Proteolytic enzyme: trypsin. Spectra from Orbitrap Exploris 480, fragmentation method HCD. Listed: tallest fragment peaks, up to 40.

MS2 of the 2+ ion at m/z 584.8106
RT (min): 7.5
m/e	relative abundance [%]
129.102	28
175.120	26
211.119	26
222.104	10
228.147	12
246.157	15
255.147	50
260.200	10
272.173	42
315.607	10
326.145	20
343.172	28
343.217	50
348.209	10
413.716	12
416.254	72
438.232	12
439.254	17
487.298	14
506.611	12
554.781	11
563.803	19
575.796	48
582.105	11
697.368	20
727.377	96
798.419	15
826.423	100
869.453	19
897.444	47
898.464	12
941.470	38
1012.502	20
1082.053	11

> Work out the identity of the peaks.
175.120 -> y1 +R, 272.173 -> y2 +P, 727.377 -> y7, 941.470 -> y9 +DV, 228.147 -> b2 +AR, 343.172 -> b3 +D, 697.368 -> b7, 897.444 -> b9 +EA, 255.147 -> y2-NH3, 211.119 -> b2-NH3, 326.145 -> b3-NH3, 869.453 -> a9, 575.796 -> precursor-H2O^2+

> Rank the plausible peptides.
ARDVPSAEAPR
Probability: 0.99
Competing matches: none

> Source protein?
histidine kinase (C3Y92_07685, A0A4P6HJS1, Solidesulfovibrio carbinolicus), residues 2 to 12.

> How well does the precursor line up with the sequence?
Using the theoretical m/z of 584.8071, one obtains an error of +6.0 ppm.

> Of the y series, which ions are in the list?
y1, y2, y7 and y9.